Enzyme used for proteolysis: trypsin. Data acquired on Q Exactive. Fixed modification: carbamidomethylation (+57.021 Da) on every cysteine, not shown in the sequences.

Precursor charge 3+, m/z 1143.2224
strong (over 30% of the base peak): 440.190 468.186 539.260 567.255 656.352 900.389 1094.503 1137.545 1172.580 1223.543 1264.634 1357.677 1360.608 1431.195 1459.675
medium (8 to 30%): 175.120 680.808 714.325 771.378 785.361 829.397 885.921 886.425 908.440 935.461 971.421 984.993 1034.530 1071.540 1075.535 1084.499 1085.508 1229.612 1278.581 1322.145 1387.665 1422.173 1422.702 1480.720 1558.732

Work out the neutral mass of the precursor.
The calculation (m/z − 1.00728) × 3 returns 3426.645 Da.

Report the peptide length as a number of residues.
31 residues in total.

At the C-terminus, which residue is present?
Arginine (R).

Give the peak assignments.
y1+ at 175.120, a4+ at 440.190, b4+ at 468.186, a5+ at 539.260, b5+ at 567.255, y6+ at 656.352, y12++ at 680.808, b6+ at 714.325, y7+ at 771.378, b7+ at 785.361, y15++ at 829.397, b16++ at 885.921, y16++ at 886.425, b8+ at 900.389, y8+ at 908.440, b17++ at 935.461, b9+ at 971.421, b18++ at 984.993, b19++ at 1034.530, y19++ at 1075.535, b10+ at 1084.499, b10+ 13C at 1085.508, y10+ at 1094.503, parent-NH3+++ at 1137.545, y21++ at 1172.580, y11+ at 1223.543, y23++ at 1264.634, b12+ at 1278.581, y24++ at 1322.145, y25++ at 1357.677, y12+ at 1360.608, y26-NH3++ at 1422.702, y26++ at 1431.195, y13+ at 1459.675, y27++ at 1480.720, y14+ at 1558.732

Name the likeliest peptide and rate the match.
SENHVFADAIGHHIQNVVVHEGEHDSHGSIR (secure, 99%)

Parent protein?
AT4G23670 protein (At4g23670, Q9SUR0), residues 26 to 56.